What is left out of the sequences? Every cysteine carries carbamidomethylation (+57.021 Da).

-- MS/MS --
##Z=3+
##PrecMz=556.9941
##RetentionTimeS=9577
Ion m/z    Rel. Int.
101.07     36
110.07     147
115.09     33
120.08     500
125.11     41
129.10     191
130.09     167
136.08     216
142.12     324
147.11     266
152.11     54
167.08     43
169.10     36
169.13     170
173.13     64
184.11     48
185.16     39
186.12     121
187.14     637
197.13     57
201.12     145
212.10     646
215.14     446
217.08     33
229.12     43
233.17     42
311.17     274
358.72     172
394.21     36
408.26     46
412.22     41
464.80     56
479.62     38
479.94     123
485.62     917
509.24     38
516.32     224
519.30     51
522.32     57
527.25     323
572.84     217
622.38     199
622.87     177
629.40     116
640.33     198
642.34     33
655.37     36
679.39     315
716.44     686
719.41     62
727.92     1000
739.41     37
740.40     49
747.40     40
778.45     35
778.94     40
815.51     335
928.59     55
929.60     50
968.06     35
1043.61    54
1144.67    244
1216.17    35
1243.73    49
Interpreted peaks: 129.10 -> y1-H2O, 130.09 -> y1-NH3, 147.11 -> y1, 184.11 -> PN-CO internal, 187.14 -> a2, 197.13 -> b2-H2O, 201.12 -> y2-NH3, 212.10 -> PN internal, 215.14 -> b2, 217.08 -> TD internal, 229.12 -> DI internal, 311.17 -> PNV internal, 358.72 -> y7++, 408.26 -> y8++, 412.22 -> TPNV internal, 464.80 -> y9++, 485.62 -> y14+++, 516.32 -> y5, 519.30 -> y15+++, 522.32 -> y10++, 527.25 -> PNVTD internal, 572.84 -> y11++, 622.38 -> y12++, 629.40 -> y6, 640.33 -> PNVTDI internal, 679.39 -> y13++, 716.44 -> y7, 719.41 -> y14-NH3++, 727.92 -> y14++, 778.45 -> y15++, 815.51 -> y8, 928.59 -> y9, 1043.61 -> y10, 1144.67 -> y11, 1243.73 -> y12
Matches:
1) LTPNVTDIVSIARAAK (high, 99%)
Monoisotopic mass: 1667.9570 Da | Precursor error: +2.1 ppm | Bond coverage: 12 of 15 | From protein: Dihydropyrimidine dehydrogenase [NADP(+)] (DPYD, Q12882) | Residues: 710-725 | Stretches of unproven order: A12-A15

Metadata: Sample from Homo sapiens. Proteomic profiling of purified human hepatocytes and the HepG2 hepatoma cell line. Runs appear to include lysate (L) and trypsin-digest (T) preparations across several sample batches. Conditions of this sample: method: Q Exactive, LC-MS/MS. The digesting enzyme was trypsin. Fragmentation mode: HCD.